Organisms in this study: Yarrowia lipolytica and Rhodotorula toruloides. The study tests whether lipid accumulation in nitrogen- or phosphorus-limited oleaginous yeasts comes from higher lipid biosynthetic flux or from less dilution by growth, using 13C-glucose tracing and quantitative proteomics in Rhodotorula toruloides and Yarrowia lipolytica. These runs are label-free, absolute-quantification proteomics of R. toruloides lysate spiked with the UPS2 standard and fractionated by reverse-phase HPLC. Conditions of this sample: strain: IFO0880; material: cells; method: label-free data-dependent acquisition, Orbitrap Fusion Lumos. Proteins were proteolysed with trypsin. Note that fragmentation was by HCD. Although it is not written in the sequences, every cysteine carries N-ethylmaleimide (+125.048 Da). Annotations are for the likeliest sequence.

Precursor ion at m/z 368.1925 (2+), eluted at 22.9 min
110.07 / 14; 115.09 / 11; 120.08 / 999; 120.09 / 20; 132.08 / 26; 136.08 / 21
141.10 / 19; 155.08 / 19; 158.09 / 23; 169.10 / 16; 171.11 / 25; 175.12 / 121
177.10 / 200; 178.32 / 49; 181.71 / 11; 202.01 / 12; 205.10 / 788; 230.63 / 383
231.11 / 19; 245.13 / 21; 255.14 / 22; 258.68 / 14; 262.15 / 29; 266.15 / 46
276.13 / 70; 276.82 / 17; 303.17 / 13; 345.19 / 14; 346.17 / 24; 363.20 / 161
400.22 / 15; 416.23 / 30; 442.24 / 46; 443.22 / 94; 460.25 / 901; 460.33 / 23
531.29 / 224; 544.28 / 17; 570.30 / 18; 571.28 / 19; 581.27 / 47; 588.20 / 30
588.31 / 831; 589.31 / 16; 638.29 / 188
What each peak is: y1 175.12; y2 262.15; y3 363.20; y4 460.25; y4 2+ 230.63; y5 531.29; y5 2+ 266.15; y6 588.31; b2 205.10; b3 276.13; y1-NH3 158.09; y2-NH3 245.13; y3-H2O 345.19; y3-NH3 346.17; y4-H2O 442.24; y4-NH3 443.22; y6-H2O 570.30; y6-NH3 571.28; a2 177.10; internal-AP-CO 141.10; internal-AP 169.10; immonium F 120.08
Leading candidate: FGAPTSR
Assignment confidence: near certain, 99%
Chemical formula: C32H50N10O10
Calculated monoisotopic mass: 734.3711 Da
Mass error: -0.9 ppm
Cleavages seen: 6 of 6
Termini: one end was not made by the enzyme
Order taken from the database: none